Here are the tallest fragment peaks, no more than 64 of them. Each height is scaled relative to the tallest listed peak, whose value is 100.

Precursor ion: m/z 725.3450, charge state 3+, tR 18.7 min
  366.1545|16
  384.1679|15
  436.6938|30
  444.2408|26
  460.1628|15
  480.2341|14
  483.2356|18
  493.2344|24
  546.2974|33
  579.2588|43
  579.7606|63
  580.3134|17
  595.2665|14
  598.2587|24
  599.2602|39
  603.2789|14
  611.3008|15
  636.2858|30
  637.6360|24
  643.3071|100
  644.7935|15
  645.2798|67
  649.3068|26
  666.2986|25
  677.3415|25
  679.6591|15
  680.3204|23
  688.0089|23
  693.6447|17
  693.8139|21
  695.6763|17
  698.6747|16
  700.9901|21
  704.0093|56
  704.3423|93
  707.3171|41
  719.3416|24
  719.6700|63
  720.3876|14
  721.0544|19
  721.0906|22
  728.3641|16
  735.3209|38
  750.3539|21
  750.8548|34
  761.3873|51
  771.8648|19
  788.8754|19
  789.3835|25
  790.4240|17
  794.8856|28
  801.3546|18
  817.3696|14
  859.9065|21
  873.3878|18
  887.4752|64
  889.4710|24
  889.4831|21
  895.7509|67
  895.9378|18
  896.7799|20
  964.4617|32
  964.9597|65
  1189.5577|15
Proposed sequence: M[+15.9949]VHVDHHLGDQQEVMLNR, 99%
Chemical formula: C90H144N30O29S2 | Calculated monoisotopic mass: 2173.0157 Da | Precursor error: -1.2 ppm | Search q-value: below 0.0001
Peak identities:
b3-H2O	366.1545
b3	384.1679
b7 2+	436.6938
b4	483.2356
b8 2+	493.2344
b10 2+	579.2588
b5	598.2587
y11-NH3 2+	643.3071
precursor-CH4SO 3+	704.0093
precursor-CH4SO 3+ iso1	704.3423
b12 2+	707.3171
precursor-H2O 3+	719.3416
precursor-NH3 3+	719.6700
b6	735.3209
y6	761.3873
y13 2+	788.8754
y13 2+ iso1	789.3835
y15 2+	895.9378
y16 2+	964.4617
y16 2+ iso1	964.9597
y10	1189.5577

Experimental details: The sample comes from Flavobacterium sp. F52. Recorded for this sample: strain: DSM2064 (UW101); material: whole cells; medium: minimal A medium with xyloglucan. Digestion: trypsin. Acquired on Orbitrap Fusion.